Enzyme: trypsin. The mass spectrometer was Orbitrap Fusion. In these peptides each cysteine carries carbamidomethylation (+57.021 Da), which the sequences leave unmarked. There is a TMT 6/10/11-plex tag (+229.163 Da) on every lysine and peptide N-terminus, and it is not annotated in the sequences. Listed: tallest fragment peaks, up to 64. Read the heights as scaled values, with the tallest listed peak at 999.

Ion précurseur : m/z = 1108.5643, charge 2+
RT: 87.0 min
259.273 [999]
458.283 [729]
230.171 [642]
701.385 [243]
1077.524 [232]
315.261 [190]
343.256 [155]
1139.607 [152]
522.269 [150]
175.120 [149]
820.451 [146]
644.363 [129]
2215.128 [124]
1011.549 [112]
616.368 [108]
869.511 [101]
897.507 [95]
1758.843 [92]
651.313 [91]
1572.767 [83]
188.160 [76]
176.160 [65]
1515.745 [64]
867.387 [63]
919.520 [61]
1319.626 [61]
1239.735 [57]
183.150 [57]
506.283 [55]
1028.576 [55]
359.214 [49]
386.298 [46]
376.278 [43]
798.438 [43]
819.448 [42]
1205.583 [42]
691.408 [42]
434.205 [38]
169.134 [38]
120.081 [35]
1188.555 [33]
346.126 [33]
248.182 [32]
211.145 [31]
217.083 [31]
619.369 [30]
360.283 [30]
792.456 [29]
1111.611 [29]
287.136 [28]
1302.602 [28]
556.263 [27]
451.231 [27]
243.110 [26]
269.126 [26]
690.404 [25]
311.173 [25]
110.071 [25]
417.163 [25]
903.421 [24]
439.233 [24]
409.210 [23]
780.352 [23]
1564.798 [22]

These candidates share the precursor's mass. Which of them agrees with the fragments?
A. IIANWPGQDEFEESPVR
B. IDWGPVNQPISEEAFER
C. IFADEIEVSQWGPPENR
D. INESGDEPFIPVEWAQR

B, sequence IDWGPVNQPISEEAFER. How many b and y ions does each candidate match? 3 for A, 20 for B, 2 for C and 2 for D.

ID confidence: firm, 99%
What each peak is: Imm-F at 120.081; y1 at 175.120; internal-PI-CO at 183.150; internal-PI at 211.145; internal-SE at 217.083; cleaved tag at 230.171; internal-NQ at 243.110; y2-NH3 at 287.136; internal-PVN at 311.173; a1 at 315.261; b1 at 343.256; internal-SEE at 346.126; internal-SEEA at 417.163; y3-NH3 at 434.205; internal-PVNQ at 439.233; y3 at 451.231; b2 at 458.283; y4 at 522.269; internal-PISEE at 556.263; a3 at 616.368; b3 at 644.363; y5 at 651.313; b4 at 701.385; y6 at 780.352; b5 at 798.438; y7 at 867.387; a6 at 869.511; b6 at 897.507; b7 at 1011.549; y9 at 1077.524; a8 at 1111.611; b8 at 1139.607; y10-NH3 at 1188.555; y10 at 1205.583; y11-NH3 at 1302.602; y11 at 1319.626; y13 at 1515.745; y14 at 1572.767; y15 at 1758.843